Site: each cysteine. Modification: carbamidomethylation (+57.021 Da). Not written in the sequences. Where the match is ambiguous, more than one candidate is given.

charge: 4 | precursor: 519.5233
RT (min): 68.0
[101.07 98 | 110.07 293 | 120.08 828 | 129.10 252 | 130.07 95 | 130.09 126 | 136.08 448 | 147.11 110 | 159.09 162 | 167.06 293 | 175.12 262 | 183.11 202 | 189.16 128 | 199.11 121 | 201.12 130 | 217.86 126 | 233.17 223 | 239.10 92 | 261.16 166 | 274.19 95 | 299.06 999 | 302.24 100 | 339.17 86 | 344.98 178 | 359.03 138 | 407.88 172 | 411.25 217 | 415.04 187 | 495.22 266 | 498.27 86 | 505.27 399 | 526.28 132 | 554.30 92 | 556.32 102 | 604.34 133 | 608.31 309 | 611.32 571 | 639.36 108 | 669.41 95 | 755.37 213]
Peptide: DIHELFVPENK[+114.0429]LDHVR
Confidence in the match: almost certain, 99%
Alternatives: none found
Formula: C92H143N27O28 | Precursor error: +2.2 ppm | Intensity explained: 46% | Protein match: Bifunctional 3'-phosphoadenosine 5'-phosphosulfate synthase 2 (PAPSS2, O95340) | Protein's organism: Homo sapiens | Order taken from the database: D1-E4, P8-E9, N10-K11
Peaks accounted for:
mz,ion
175.12,y1
274.19,y2
411.25,y3
526.28,y4
639.36,y5
498.27,y7++
611.32,y9++
407.88,y9+++
495.22,b4
608.31,b5
755.37,b6
201.12,a2
233.17,int(LF-CO)
261.16,int(LF)
110.07,Imm-H
120.08,Imm-F

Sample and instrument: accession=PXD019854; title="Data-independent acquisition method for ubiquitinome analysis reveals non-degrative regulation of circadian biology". Sample origin: Homo sapiens. Lysis in SDC buffer, reduction/alkylation, trypsin/LysC digestion; basic reversed-phase fractionation into 96 fractions concatenated into pools; K-ε-GG antibody diGly enrichment; nanoLC (50 cm C18) on Q Exactive HF-X, DDA Top12 HCD for library. Sample conditions: strain: U2OS; material: cells; treatment: MG132 (proteasome inhibitor); dose: 10 µM; time: 4 h; medium: DMEM with 10% fetal bovine serum; extract: diGly (K-ε-GG) antibody enrichment; fraction: pool P2. The digest was prepared with trypsin. Fragmentation was done with HCD.